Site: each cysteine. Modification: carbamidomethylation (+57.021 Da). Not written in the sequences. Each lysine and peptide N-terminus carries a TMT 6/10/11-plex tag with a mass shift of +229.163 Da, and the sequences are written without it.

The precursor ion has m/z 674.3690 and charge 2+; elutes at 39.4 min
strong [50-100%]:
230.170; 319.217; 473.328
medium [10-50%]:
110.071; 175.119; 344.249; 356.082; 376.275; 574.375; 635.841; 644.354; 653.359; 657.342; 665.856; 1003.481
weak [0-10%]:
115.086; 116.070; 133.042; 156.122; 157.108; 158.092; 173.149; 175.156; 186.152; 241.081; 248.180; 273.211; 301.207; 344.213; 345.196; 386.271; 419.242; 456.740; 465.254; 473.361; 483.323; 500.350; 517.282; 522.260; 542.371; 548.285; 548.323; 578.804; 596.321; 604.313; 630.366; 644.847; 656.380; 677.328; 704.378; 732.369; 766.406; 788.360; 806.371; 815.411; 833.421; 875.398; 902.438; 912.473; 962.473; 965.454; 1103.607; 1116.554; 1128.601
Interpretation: RREEEMIR
Estimated confidence: near certain
Chemical formula: C52[13C]4H99N18[15N]O17S | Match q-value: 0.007 | Protein match: Paraspeckle component 1 (PSPC1, Q8WXF1) | Organism: Homo sapiens | Observed mass: 1346.723 Da | Order not fixed by the main ion series: M6-I7
Annotation:
mz,ion
157.11,y1-H2O
158.09,y1-NH3
175.12,y1
230.17,cleaved tag
386.27,b1
419.24,y3
456.74,b5-NH3++
465.25,b5++
522.26,b6-NH3++
542.37,b2
548.29,y4
578.80,b7-NH3++
665.86,p-NH3++
677.33,y5
788.36,y6-H2O
806.37,y6
912.47,b5-NH3
962.47,y7

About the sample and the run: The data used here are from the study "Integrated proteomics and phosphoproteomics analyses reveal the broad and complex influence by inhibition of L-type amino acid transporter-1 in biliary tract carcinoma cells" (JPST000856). Organism(s): Homo sapiens. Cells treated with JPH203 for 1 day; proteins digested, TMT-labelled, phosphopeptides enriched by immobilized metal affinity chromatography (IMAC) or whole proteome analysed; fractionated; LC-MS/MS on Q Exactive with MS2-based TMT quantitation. Enzyme: trypsin. The instrument was Q Exactive.